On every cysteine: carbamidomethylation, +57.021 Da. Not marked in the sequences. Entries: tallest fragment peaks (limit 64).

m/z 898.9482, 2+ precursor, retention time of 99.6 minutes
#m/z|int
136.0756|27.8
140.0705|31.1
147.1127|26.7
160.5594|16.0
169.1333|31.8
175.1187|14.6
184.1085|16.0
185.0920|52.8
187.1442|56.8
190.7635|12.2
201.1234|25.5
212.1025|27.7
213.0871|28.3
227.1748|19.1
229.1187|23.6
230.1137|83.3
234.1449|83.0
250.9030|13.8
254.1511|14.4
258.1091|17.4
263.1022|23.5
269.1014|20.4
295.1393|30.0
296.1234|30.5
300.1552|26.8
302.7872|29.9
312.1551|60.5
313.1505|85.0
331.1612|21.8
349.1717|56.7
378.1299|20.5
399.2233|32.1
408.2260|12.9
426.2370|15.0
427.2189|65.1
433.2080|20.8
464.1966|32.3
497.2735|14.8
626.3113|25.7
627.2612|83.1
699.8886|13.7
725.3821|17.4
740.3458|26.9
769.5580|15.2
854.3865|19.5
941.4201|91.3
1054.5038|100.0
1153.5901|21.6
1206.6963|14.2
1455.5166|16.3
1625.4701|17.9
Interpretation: QTTIAEVISNLYDDSK
Conf.: 99%
PTMs: none
Bonds covered: 11 of 15
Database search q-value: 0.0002
Organism: Saccharomyces cerevisiae
Measured neutral mass: 1795.882 Da
Order not shown by the fragments: Q1-T2, I4-V7
Peak annotations: 136.0756 [Y immonium], 147.1127 [y1], 201.1234 [internal-IS], 212.1025 [b2-H2O], 213.0871 [b2-NH3], 229.1187 [internal-EV], 230.1137 [b2], 234.1449 [y2], 300.1552 [internal-AEV], 313.1505 [b3-H2O], 331.1612 [b3], 349.1717 [y3], 426.2370 [b4-H2O], 427.2189 [b4-NH3], 464.1966 [y4], 497.2735 [b5-H2O], 626.3113 [b6-H2O], 627.2612 [y5], 725.3821 [b7-H2O], 740.3458 [y6], 854.3865 [y7], 941.4201 [y8], 1054.5038 [y9]

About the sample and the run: Origin (species): Saccharomyces cerevisiae. Baker's yeast strains (wild type, RPN4 deletion, and reduced-proteasome PRE1 promoter mutant) were exposed briefly to ethanol. The proteomes were compared to see how the ubiquitin-proteasome system and Rpn4 shape the ethanol stress response. Experimental condition: medium: YPD. The protease here was trypsin. MS instrument: Q Exactive HF.